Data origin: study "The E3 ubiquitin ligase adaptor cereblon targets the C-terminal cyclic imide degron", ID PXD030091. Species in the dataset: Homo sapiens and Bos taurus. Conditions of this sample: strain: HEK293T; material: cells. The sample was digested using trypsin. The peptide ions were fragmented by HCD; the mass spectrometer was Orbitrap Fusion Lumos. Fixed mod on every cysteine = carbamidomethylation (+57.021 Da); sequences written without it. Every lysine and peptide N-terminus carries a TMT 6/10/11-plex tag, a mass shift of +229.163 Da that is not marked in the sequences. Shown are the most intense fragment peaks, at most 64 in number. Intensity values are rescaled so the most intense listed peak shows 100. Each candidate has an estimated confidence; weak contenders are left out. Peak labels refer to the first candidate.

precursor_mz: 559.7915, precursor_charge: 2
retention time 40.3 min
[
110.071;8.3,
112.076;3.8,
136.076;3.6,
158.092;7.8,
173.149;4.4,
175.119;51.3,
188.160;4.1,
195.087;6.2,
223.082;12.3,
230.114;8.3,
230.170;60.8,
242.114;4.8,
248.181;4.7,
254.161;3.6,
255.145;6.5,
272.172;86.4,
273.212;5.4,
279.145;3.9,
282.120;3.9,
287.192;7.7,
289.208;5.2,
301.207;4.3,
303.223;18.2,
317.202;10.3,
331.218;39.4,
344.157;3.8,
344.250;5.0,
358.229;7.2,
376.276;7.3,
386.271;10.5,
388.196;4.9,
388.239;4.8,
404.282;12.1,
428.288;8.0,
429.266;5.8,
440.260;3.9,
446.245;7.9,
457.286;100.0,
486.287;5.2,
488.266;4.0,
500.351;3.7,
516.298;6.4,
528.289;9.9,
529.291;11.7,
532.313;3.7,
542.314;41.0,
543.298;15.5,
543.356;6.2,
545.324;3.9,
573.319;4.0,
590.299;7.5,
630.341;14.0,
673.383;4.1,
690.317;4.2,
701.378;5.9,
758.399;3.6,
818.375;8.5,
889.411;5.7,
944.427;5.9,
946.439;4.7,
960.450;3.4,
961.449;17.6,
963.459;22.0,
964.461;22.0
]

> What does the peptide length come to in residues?
A total of 11 residues.

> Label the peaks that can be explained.
- y1 +R, 175.119
- y8, 690.317
- y10 +GA, 818.375
- b1 +A, 301.207
- b2 +G, 358.229
- b3 +A, 429.266
- b4 +G, 486.287
- b5 +S, 573.319
- b6 +G, 630.341
- b7 +A, 701.378
- b8 +G, 758.399
- y1-17, 158.092
- y3-17, 344.157
- a1, 273.212
- a5, 545.324
- a7, 673.383
- intact tag, 230.170

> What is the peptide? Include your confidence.
AGAGSGAGGER
Confidence: 99%

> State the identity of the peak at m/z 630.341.
Peak at m/z 630.341, assigned b6: the first 6 residues (AGAGSG), charge 1+.

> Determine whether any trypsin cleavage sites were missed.
No missed cleavages.

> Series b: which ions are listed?
b1, b2, b3, b4, b5, b6, b7 and b8.

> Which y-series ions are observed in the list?
y1, y8 and y10.